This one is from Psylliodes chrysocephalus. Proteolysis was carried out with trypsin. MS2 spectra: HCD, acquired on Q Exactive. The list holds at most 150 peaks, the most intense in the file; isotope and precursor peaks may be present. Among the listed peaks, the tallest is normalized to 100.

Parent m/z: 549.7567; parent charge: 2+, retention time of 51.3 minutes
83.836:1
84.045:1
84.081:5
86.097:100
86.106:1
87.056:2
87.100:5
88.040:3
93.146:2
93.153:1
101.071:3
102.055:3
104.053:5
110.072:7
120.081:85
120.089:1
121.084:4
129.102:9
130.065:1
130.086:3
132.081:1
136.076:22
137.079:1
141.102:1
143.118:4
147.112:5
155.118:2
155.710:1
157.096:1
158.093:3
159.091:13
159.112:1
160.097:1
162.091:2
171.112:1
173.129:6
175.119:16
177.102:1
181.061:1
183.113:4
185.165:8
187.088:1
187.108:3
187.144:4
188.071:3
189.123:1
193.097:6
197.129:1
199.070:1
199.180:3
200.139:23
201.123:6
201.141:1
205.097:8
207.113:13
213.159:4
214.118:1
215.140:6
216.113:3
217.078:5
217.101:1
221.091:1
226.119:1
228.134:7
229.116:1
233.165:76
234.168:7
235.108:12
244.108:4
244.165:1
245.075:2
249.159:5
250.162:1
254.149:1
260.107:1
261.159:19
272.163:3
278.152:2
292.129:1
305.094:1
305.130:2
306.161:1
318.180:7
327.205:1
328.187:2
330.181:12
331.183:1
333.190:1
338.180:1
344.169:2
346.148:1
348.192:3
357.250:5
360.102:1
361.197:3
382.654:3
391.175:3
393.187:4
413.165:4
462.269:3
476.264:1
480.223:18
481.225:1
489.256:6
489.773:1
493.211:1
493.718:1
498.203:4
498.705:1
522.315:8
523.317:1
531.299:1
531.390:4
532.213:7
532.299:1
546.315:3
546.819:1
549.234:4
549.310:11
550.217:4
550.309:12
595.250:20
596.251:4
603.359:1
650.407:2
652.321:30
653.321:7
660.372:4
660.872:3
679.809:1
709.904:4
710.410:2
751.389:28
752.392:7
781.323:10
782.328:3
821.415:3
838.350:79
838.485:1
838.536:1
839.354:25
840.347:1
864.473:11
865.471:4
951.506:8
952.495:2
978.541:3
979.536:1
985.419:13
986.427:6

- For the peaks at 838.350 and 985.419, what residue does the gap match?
  The spacing of 147.069 matches phenylalanine (F), whose residue mass is 147.068.

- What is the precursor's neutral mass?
  Result 1097.499 Da; calc: (m/z − 1.00728) × 2.

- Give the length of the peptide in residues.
  9 residues.

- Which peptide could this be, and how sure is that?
  LFGWDSSMR [99%]

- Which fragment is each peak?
  immonium L/I = 86.097, immonium L/I isotope = 87.100, immonium D = 88.040, immonium M = 104.053, immonium F = 120.081, immonium F isotope = 121.084, y1-NH3 = 158.093, immonium W = 159.091, immonium W isotope = 160.097, y1 = 175.119, int(FG-CO) = 177.102, int(FG) = 205.097, int(GW-CO) = 216.113, a2 = 233.165, a2 isotope = 234.168, int(GW) = 244.108, b2 = 261.159, y2 = 306.161, b3 = 318.180, y6-NH3^2+ = 382.654, int(FGW) = 391.175, y3 = 393.187, y4 = 480.223, y4 isotope = 481.225, y8^2+ = 493.211, y5 = 595.250, y5 isotope = 596.251, y6 = 781.323, y6 isotope = 782.328, y7 = 838.350, y7 isotope = 839.354, y8 = 985.419, y8 isotope = 986.427
Likely interfering peptide: FSIVYQWR/2 at m/z 549.79, with b2 = 235.108, b3 = 348.192, y2 = 361.197, y3 = 489.256, y4 = 652.321, y5 = 751.389, y6 = 864.473, y7 = 951.506